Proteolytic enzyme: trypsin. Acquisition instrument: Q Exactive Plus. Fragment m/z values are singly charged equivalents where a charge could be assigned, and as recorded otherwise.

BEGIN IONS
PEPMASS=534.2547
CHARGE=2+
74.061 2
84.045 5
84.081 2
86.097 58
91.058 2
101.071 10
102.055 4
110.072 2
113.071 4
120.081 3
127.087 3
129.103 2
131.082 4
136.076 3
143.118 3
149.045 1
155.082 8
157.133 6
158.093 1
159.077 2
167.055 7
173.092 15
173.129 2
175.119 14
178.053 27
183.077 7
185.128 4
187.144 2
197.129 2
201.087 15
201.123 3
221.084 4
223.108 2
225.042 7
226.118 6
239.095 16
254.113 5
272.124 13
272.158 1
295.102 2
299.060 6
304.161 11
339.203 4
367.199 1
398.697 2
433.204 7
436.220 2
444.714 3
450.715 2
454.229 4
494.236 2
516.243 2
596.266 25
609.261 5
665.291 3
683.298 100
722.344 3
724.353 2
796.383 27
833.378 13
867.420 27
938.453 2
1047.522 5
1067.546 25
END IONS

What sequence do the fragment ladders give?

Neutral precursor mass: 1066.495 Da, from m/z 534.2547 at charge 2+.

Beginning at water plus a proton (19.018), read the y ions from the C-terminus:
y1 175.119: +156.101 = R
y2 304.161: +129.042 = E
y3 433.204: +129.043 = E
y4 596.266: +163.062 = Y
y5 683.298: +87.032 = S
y6 796.383: +113.085 = L/I
y7 867.420: +71.037 = A
y8 938.453: +71.033 = A
Intact peptide (MH+) less the final y ion: 129.05 = E

b ladder, starting at 1.007 for a proton, read from the N-terminus:
b2 201.087: +200.080 = perhaps A + E (order unknown)
b3 272.124: +71.037 = A

Peptide: EAALSYEER | calculated mass: 1066.493 Da. Caveat: nothing in these steps tells L from I.

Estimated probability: 99%
Peak annotations: 84.045 immonium E-H2O, 86.097 immonium L/I, 102.055 a1, 136.076 immonium Y, 157.133 internal AL-CO, 158.093 y1-NH3, 173.092 a2, 173.129 internal LS-CO, 175.119 y1, 183.077 b2-H2O, 185.128 internal AL, 201.087 b2, 201.123 internal LS, 254.113 b3-H2O, 272.124 b3, 272.158 internal ALS, 304.161 y2, 367.199 b4-H2O, 398.697 y6 2+, 433.204 y3, 454.229 b5-H2O, 596.266 y4, 665.291 y5-H2O, 683.298 y5, 796.383 y6, 867.420 y7, 938.453 y8